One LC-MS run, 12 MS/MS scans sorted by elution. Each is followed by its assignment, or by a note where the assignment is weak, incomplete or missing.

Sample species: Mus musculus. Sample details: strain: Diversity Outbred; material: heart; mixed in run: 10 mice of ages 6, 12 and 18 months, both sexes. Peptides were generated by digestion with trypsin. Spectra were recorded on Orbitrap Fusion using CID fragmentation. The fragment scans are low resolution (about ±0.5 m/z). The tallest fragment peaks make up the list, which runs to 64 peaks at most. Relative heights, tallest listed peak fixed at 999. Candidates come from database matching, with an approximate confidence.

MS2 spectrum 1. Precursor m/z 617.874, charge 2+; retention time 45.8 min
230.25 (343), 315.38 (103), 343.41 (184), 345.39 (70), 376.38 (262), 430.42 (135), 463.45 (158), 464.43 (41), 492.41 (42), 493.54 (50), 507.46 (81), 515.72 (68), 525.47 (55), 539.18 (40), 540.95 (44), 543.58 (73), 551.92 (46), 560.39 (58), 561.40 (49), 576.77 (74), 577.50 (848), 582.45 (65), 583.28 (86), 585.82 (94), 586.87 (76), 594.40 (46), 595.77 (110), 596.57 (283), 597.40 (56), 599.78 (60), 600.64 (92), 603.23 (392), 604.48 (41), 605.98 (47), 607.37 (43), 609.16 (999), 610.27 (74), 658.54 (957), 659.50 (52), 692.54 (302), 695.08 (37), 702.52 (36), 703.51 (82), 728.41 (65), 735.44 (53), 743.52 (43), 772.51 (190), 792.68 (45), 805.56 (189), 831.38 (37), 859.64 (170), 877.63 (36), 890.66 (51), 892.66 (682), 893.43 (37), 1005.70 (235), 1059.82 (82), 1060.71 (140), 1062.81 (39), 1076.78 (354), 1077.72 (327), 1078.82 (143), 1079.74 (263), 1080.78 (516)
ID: (tmt)-LSIN(deam)NSK(tmt) [98%]
Elemental formula: C48[13C]8H97N11[15N]2O17
Annotated peaks: a1 = 315.38, b1 = 343.41, y1 = 376.38, b2 = 430.42, y2 = 463.45, y2 isotope = 464.43, b3-H2O = 525.47, b3 = 543.58, y3-NH3 = 560.39, y3 = 577.50, precursor-H2O^2+ = 609.16, b4 = 658.54, b4 isotope = 659.50, y4 = 692.54, b5 = 772.51, y5 = 805.56, b6 = 859.64, y6 = 892.66

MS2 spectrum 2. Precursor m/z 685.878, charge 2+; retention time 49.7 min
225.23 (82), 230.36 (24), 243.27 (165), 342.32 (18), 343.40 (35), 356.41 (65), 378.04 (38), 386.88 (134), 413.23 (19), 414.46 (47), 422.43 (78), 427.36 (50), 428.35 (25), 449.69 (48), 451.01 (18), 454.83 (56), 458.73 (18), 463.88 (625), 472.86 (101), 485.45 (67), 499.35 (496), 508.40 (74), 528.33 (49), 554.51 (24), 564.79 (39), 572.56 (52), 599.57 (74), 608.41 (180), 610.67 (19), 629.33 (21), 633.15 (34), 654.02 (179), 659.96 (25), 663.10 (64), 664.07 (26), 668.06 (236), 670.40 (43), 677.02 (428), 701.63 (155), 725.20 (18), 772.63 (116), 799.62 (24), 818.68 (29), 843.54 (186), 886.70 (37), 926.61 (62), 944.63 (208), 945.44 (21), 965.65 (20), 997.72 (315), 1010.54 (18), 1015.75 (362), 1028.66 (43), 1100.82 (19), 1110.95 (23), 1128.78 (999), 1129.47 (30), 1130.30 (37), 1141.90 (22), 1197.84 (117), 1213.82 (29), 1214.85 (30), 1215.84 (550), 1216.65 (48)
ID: (tmt)-LAASEAATAISH [99%]
Elemental formula: C56[13C]4H100N15[15N]O20
Annotated peaks: y2-H2O = 225.23, y2 = 243.27, b1 = 343.40, y3 = 356.41, b2 = 414.46, y4 = 427.36, b3 = 485.45, y5 = 528.33, b4-H2O = 554.51, b4 = 572.56, y6 = 599.57, y7 = 670.40, precursor-H2O^2+ = 677.02, b5 = 701.63, b6 = 772.63, y8 = 799.62, b7 = 843.54, y9 = 886.70, b8-H2O = 926.61, b8 = 944.63, b8 isotope = 945.44, b9-H2O = 997.72, b9 = 1015.75, y11 = 1028.66, b10 = 1128.78, b11-H2O = 1197.84, b11 = 1215.84, b11 isotope = 1216.65

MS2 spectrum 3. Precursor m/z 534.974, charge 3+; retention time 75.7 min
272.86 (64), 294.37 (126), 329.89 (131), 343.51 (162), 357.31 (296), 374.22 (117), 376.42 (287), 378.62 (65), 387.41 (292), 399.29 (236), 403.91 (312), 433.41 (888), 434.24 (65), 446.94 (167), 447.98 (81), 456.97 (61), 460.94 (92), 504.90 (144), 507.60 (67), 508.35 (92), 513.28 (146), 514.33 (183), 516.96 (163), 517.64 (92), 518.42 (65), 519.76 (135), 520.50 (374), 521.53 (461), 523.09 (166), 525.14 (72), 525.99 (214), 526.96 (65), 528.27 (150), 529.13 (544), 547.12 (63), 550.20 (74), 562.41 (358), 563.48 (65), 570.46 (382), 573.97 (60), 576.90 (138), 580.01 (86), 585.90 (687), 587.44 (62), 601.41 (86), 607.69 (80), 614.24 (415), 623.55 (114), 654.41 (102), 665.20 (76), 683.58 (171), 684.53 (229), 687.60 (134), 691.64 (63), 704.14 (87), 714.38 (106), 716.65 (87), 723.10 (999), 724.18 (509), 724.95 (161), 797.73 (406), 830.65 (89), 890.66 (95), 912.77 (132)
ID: (tmt)-NIIGGLDEEGK(tmt) [99%]
Elemental formula: C64[13C]8H121N15[15N]2O23
Annotated peaks: y1 = 376.42, b6^2+ = 399.29, y5^2+ = 403.91, y2 = 433.41, y2 isotope = 434.24, b7^2+ = 456.97, y8^2+ = 517.64, b8^2+ = 521.53, precursor-H2O^3+ = 529.13, y3 = 562.41, y3 isotope = 563.48, b3 = 570.46, y9^2+ = 573.97, b9-H2O^2+ = 576.90, b9^2+ = 585.90, b10^2+ = 614.24, b5 = 684.53, b6 = 797.73, b7 = 912.77

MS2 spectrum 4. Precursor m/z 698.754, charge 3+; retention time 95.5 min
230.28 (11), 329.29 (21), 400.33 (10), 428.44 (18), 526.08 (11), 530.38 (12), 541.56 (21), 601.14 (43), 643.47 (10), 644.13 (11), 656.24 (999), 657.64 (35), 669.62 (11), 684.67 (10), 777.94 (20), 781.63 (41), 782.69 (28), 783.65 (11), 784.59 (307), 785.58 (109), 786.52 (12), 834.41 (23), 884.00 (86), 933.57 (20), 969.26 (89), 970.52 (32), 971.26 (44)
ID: (tmt)-VVIQDPYRLPGPPGK(tmt) [99%]
Elemental formula: C92[13C]8H162N22[15N]2O24
Annotated peaks: b1 = 329.29, b3 = 541.56, b8^2+ = 601.14, y10^2+ = 656.24, b9^2+ = 657.64, y6 = 781.63, b5 = 784.59, b5 isotope = 785.58, y13^2+ = 834.41, y14^2+ = 884.00

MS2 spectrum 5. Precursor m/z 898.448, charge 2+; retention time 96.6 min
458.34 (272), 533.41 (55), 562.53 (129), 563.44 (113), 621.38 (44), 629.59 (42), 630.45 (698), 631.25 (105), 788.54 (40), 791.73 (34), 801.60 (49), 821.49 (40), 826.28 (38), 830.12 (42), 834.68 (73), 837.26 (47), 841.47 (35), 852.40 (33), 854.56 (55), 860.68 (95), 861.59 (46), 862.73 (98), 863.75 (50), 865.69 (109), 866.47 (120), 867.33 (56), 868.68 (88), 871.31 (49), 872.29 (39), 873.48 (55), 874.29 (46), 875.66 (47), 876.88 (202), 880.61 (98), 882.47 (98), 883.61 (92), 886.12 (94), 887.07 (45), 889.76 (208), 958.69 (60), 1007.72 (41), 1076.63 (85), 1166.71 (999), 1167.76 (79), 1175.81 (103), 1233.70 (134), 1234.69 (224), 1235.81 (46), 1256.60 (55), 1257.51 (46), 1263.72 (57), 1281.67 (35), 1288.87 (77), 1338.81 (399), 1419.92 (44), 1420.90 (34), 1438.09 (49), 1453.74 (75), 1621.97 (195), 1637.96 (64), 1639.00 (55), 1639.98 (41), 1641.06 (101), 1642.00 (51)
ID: (tmt)-IDGN(deam)GNFQVLMSDR [98%]
Elemental formula: C73[13C]4H123N20[15N]O26S
Annotated peaks: b2 = 458.34, y5 = 621.38, b4 = 630.45, b6 = 801.60, precursor-H2O^2+ = 889.76, b8 = 1076.63, y10 = 1166.71, y10 isotope = 1167.76, b9 = 1175.81, y11-H2O = 1263.72, y11 = 1281.67, b10 = 1288.87, y12 = 1338.81, b11 = 1419.92, b11 isotope = 1420.90, y13 = 1453.74, b13 = 1621.97

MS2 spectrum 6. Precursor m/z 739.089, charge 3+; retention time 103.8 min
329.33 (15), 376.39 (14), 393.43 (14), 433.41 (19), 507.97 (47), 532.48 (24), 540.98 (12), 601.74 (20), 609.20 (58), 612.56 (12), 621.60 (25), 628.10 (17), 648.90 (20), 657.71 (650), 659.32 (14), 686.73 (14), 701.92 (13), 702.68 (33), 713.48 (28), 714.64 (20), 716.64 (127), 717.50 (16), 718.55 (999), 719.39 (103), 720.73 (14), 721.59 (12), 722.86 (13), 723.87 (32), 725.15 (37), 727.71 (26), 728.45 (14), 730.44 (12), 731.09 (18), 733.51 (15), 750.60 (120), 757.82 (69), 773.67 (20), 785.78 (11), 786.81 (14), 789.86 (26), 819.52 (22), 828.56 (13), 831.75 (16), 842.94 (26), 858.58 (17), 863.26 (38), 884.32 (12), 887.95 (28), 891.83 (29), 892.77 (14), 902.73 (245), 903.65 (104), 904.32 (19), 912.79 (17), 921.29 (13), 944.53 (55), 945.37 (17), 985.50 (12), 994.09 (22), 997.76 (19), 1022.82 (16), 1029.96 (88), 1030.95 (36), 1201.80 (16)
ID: (tmt)-VLMEGVRPSN(deam)ADALVGK(tmt) [98%]
Elemental formula: C91[13C]8H169N23[15N]2O29S
Annotated peaks: b7^2+ = 507.97, y3 = 532.48, y10^2+ = 601.74, b10^2+ = 657.71, b4 = 702.68, y5 = 716.64, y5 isotope = 717.50, b12^2+ = 750.60, y13^2+ = 757.82, y15^2+ = 887.95, y7 = 902.73, y7 isotope = 903.65

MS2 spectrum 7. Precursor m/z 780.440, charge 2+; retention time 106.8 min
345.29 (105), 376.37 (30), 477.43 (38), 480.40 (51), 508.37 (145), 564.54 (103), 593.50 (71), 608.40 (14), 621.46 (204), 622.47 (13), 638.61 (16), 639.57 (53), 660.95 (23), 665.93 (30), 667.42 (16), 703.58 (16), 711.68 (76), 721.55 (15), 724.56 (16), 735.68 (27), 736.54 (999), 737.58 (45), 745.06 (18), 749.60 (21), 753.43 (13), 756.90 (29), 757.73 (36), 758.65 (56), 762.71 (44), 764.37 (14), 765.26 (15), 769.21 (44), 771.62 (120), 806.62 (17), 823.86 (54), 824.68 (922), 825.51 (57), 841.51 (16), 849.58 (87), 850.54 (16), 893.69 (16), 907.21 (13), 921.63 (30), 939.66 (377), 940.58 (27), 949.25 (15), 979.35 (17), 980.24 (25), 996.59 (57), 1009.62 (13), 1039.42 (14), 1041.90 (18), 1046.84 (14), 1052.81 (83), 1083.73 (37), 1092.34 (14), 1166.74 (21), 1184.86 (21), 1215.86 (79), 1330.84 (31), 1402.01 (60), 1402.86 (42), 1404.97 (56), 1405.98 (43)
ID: (tmt)-DYIN(deam)LFSTK(tmt) [99%]
Elemental formula: C67[13C]8H116N12[15N]2O21
Annotated peaks: b1 = 345.29, y1 = 376.37, y2 = 477.43, a2 = 480.40, b2 = 508.37, y3 = 564.54, a3 = 593.50, b3 = 621.46, b3 isotope = 622.47, y4 = 711.68, b4 = 736.54, b4 isotope = 737.58, precursor-H2O^2+ = 771.62, y5 = 824.68, y5 isotope = 825.51, b5 = 849.58, b5 isotope = 850.54, y6-H2O = 921.63, y6 = 939.66, y6 isotope = 940.58, b6 = 996.59, y7 = 1052.81, b7 = 1083.73, b8-H2O = 1166.74, b8 = 1184.86, y8 = 1215.86

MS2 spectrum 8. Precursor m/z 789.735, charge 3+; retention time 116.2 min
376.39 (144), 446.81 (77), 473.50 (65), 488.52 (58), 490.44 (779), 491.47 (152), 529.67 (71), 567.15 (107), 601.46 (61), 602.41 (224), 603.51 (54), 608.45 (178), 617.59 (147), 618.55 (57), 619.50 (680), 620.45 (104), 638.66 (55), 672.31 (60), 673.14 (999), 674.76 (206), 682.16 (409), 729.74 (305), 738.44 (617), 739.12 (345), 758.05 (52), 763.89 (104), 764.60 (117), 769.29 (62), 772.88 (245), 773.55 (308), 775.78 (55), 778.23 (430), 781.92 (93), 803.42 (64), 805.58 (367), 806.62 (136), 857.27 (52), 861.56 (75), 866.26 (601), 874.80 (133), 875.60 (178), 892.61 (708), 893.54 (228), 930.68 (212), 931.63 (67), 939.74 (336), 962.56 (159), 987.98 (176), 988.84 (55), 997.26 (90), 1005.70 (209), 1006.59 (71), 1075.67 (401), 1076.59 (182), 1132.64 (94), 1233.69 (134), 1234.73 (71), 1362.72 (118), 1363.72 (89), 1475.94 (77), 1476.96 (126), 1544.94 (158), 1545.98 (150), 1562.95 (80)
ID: (tmt)-WNTDN(deam)TLGTEISWENK(tmt) [55%]; or (tmt)-WN(deam)TDNTLGTEISWENK(tmt) [40%]
Annotated peaks (first sequence): y1 = 376.39, y5^2+ = 446.81, y2-NH3 = 473.50, y2 = 490.44, y2 isotope = 491.47, b8^2+ = 567.15, y3-H2O = 601.46, y3-NH3 = 602.41, b9-H2O^2+ = 608.45, b9^2+ = 617.59, y3 = 619.50, y3 isotope = 620.45, b10-H2O^2+ = 673.14, b10^2+ = 682.16, b11-H2O^2+ = 729.74, b11^2+ = 738.44, b12^2+ = 781.92, y4 = 805.58, y4 isotope = 806.62, b5 = 861.56, b13-H2O^2+ = 866.26, y5 = 892.61, y5 isotope = 893.54, b14-H2O^2+ = 930.68, b14^2+ = 939.74, b6 = 962.56, y6 = 1005.70, y6 isotope = 1006.59, b7 = 1075.67, b7 isotope = 1076.59, b8 = 1132.64, b9 = 1233.69, b9 isotope = 1234.73, b10 = 1362.72, b10 isotope = 1363.72, b11 = 1475.94, b12-H2O = 1544.94, b12-H2O isotope = 1545.98, b12 = 1562.95

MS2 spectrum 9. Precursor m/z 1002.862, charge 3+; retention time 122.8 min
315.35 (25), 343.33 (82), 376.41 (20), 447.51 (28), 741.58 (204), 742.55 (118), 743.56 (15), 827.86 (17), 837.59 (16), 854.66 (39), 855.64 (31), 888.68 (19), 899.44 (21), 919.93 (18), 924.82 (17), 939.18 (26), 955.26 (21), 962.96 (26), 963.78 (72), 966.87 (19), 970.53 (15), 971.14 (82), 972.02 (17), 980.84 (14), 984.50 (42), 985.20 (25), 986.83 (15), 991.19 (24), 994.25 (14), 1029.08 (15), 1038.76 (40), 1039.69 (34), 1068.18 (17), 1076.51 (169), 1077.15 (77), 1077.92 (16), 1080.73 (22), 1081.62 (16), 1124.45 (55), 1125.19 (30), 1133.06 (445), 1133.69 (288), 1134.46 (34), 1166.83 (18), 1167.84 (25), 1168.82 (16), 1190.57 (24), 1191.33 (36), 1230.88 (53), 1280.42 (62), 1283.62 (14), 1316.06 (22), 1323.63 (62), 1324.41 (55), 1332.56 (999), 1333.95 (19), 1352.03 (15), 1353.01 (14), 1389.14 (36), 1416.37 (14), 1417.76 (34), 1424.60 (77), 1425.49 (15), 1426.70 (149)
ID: (tmt)-LPWDIPEQ(deam)C(cam)REAIENSYQVAK(tmt) picked at isotope +1 [80%]; or (tmt)-LPWDIPEQC(cam)REAIEN(deam)SYQVAK(tmt) picked at isotope +1 [10%]
Annotated peaks (first sequence): a1 = 315.35, b1 = 343.33, y1 = 376.41, y2 = 447.51, b4 = 741.58, b4 isotope = 742.55, b5 = 854.66, y14^2+ = 963.78, y7 = 1038.76, y7 isotope = 1039.69, b7 = 1080.73, b7 isotope = 1081.62, y17^2+ = 1133.06, y8 = 1167.84, y8 isotope = 1168.82, y18^2+ = 1190.57, b18^2+ = 1230.88, b19^2+ = 1280.42, b20^2+ = 1316.06, y20^2+ = 1332.56

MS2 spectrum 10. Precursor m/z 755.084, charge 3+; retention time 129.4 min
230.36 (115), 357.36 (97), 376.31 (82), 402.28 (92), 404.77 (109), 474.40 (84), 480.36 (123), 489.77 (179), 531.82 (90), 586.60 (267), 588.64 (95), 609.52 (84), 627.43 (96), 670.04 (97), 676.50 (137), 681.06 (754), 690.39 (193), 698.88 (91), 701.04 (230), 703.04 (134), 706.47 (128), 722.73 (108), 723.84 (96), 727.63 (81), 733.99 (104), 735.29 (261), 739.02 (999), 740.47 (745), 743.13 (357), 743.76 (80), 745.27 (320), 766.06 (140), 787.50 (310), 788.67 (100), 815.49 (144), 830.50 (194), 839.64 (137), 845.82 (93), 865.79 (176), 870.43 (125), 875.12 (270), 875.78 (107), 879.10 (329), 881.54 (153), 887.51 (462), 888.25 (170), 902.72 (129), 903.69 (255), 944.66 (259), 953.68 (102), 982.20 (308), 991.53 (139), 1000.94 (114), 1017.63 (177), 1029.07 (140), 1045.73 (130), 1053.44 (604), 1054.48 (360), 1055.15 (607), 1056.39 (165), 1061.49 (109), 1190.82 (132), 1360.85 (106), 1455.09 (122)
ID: (tmt)-ATLTWTPPLEDGGSPIK(tmt) plus a sodium ion in place of a proton (+21.982 Da), site not determined [90%]
Annotated peaks: y1 = 376.31, b2 = 402.28, y3 = 586.60, y11^2+ = 681.06, y12-H2O^2+ = 722.73, b11^2+ = 739.02, y6 = 787.50, y6 isotope = 788.67, b14^2+ = 839.64, y14^2+ = 875.12, b15-H2O^2+ = 879.10, b15^2+ = 888.25, y7 = 902.72, b6 = 903.69, b16^2+ = 944.66, y16^2+ = 982.20, y8 = 1053.44, y8 isotope = 1054.48, y11 = 1360.85

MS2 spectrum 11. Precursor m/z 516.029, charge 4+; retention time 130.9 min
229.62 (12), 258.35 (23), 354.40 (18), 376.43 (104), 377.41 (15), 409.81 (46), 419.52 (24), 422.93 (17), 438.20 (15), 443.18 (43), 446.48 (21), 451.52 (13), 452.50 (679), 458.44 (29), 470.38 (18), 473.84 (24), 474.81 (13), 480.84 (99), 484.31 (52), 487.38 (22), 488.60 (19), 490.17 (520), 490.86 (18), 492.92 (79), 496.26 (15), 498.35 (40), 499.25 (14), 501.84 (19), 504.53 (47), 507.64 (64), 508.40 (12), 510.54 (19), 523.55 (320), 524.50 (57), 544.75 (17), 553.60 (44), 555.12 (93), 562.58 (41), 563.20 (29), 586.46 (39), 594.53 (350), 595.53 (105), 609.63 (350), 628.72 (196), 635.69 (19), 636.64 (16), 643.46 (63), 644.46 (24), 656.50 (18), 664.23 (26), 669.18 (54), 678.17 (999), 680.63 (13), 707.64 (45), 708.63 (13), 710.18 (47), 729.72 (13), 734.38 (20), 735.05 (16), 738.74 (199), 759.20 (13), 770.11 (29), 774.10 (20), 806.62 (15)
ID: (tmt)-NNGAGYFLEHLAFK(tmt) + a sodium ion in place of a proton (+21.982 Da) (site open) [90%]
Annotated peaks: y1 = 376.43, y1 isotope = 377.41, b2 = 458.44, a3 = 487.38, y2 = 523.55, y2 isotope = 524.50, y7^2+ = 555.12, b4 = 586.46, y3 = 594.53, y3 isotope = 595.53, b9^2+ = 609.63, y8^2+ = 628.72, b5 = 643.46, b5 isotope = 644.46, b10^2+ = 678.17, y4 = 707.64, y4 isotope = 708.63, y9^2+ = 710.18, y10^2+ = 738.74, b12^2+ = 770.11

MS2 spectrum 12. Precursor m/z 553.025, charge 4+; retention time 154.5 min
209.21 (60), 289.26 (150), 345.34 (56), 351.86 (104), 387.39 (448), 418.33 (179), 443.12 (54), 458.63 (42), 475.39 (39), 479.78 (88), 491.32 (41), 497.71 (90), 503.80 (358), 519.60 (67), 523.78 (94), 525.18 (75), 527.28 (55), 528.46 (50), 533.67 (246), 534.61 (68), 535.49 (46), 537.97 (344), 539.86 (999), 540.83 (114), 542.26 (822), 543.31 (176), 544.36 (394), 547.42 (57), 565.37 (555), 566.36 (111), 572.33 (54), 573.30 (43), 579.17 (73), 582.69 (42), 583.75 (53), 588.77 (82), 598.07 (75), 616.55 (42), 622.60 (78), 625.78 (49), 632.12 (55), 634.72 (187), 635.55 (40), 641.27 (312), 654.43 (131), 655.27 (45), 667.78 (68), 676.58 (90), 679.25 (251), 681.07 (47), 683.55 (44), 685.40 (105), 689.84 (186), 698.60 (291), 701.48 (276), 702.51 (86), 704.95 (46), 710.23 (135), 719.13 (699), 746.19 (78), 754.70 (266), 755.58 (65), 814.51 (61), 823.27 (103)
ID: (tmt)-DLNELQTLIEAHFENR + a calcium ion in place of two protons (+37.947 Da) (site open) [90%]
Annotated peaks: y2 = 289.26, b1 = 345.34, y6^2+ = 387.39, y3 = 418.33, y12^3+ = 503.80, y8^2+ = 527.28, a3 = 544.36, y4 = 565.37, y4 isotope = 566.36, b3 = 572.33, y10^2+ = 634.72, y5-NH3 = 685.40, y11^2+ = 698.60, b4 = 701.48, b10-H2O^2+ = 710.23, b10^2+ = 719.13, b11^2+ = 754.70, b5 = 814.51, b12^2+ = 823.27